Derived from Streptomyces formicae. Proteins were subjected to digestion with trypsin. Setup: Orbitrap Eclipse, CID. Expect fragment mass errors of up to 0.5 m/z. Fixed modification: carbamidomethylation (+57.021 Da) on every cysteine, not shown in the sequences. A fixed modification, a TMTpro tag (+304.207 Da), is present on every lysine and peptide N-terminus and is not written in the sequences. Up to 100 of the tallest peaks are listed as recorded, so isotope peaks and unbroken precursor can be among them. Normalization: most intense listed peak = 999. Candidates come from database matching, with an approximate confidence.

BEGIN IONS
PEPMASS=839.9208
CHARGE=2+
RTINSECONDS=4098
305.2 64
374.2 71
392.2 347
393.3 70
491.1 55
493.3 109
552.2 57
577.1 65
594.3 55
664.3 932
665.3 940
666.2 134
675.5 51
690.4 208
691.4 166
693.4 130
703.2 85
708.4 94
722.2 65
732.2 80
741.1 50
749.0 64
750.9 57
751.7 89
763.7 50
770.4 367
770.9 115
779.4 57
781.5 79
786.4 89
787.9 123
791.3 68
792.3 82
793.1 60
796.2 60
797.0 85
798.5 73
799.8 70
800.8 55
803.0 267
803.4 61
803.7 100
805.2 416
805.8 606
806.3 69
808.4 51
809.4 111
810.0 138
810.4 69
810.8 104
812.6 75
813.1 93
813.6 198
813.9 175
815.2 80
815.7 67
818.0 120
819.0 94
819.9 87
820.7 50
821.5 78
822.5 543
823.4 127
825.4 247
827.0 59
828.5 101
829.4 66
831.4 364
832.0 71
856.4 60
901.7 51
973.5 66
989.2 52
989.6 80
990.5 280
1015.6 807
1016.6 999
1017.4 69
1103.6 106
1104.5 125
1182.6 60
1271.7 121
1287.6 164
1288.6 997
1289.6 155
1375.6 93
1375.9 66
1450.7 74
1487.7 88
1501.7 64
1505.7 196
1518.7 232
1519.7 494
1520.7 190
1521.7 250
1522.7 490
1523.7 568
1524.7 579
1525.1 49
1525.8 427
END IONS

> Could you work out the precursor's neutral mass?
(m/z − 1.00728) × 2 = 1677.827 Da.

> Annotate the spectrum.
664.3 y5, 779.4 y6, 989.6 y8, 1103.6 y9, 1287.6 y11, 392.2 b1, 690.4 b4, 1015.6 b7, 1288.6 b9, 1375.6 b10, 374.2 y3-17, 770.4 b5-17, 1271.7 b9-17, 1487.7 b11-17, 393.3 b1 isotope, 1289.6 b9 isotope

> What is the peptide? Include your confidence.
SPSNPLDSWSER (confidence 99%)

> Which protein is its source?
Integral membrane protein (KY5_3272, A0A291Q916), residues 67 to 78.

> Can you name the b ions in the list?
b1, b4, b7, b9 and b10.